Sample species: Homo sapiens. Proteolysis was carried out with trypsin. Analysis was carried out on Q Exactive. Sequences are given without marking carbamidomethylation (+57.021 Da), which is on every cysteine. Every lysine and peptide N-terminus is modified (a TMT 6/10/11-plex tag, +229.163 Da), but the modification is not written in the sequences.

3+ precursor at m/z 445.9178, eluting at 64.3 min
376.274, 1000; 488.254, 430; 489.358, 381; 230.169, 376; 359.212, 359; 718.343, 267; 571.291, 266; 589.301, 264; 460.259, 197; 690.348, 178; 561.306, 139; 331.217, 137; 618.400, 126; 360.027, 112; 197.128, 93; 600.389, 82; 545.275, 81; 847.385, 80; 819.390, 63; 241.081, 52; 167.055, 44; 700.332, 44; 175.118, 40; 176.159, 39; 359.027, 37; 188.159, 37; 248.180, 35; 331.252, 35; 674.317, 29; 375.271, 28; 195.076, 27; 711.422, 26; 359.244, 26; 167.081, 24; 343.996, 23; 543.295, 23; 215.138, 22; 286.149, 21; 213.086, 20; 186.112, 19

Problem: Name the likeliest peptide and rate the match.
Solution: {"EETEELK": "almost certain, 99%"}

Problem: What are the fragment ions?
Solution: y1 (376.274), y2 (489.358), y3 (618.400), b1 (359.212), b2 (488.254), b3 (589.301), b4 (718.343), b5 (847.385), y1-NH3 (359.244), y3-H2O (600.389), b3-H2O (571.291), b4-H2O (700.332), a1 (331.217), a2 (460.259), a3 (561.306), a4 (690.348), a5 (819.390), whole tag (230.169)

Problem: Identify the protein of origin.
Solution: X-ray repair cross-complementing protein 6 (XRCC6, P12956), residues 332 to 338.

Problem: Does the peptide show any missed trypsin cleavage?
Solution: There are none.